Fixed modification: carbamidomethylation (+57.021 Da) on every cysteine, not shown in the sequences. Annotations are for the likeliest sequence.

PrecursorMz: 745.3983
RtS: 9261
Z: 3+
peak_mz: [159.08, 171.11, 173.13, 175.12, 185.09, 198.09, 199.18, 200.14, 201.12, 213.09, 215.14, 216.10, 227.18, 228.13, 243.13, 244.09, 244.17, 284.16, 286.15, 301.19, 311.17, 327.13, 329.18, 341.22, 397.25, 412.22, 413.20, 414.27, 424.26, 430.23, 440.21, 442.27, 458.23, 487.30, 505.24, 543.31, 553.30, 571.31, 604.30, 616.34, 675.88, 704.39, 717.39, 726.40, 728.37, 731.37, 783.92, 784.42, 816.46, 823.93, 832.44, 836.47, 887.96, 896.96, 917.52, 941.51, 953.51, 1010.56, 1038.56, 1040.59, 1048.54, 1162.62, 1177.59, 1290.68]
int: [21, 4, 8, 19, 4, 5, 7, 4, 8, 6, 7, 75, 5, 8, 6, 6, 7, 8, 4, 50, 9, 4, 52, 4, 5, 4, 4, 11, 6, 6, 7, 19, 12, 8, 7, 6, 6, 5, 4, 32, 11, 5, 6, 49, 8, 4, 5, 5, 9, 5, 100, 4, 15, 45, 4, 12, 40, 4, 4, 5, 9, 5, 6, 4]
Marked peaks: 175.12 y1+; 487.30 y4+; 616.34 y5+; 731.37 y6+; 941.51 y8+; 675.88 y12++; 726.40 y13++; 783.92 y14++; 832.44 y15++; 896.96 y16++; 953.51 y17++; 1038.56 y19++; 159.08 b2+; 216.10 b3+; 329.18 b4+; 442.27 b5+; 571.31 b6+; 286.15 y2-NH3+; 717.39 y13-H2O++; 823.93 y15-NH3++; 887.96 y16-H2O++; 198.09 b3-H2O+; 311.17 b4-H2O+; 424.26 b5-H2O+; 553.30 b6-H2O+; 1177.59 b12-NH3+; 301.19 a4+; 414.27 a5+; 543.31 a6+; 171.11 int. GL; 185.09 int. PD-CO; 199.18 int. LI-CO; 213.09 int. PD; 215.14 int. IE-CO; 227.18 int. LI; 228.13 int. GGL; 243.13 int. IE; 341.22 int. GGLI; 784.42 y14++ 13C
Leading candidate: TGGLIEPDTPGRVPLDEALQR
Conf.: 0.99
Chemical formula: C96H160N28O33
Monoisotopic mass: 2233.1703 Da
Precursor error: +1.3 ppm
Explained intensity: 82%
Cleavages seen: 13 of 20
From protein: Plectin (PLEC, Q15149)
Organism: Homo sapiens
Residues whose order the peaks leave open: T1-G2, P10-V13, P14-L15, A18-Q20

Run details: This sample is of Homo sapiens origin. Experimental condition: material: cell line; strain: JHOS2. The technique used to fragment the peptides was HCD.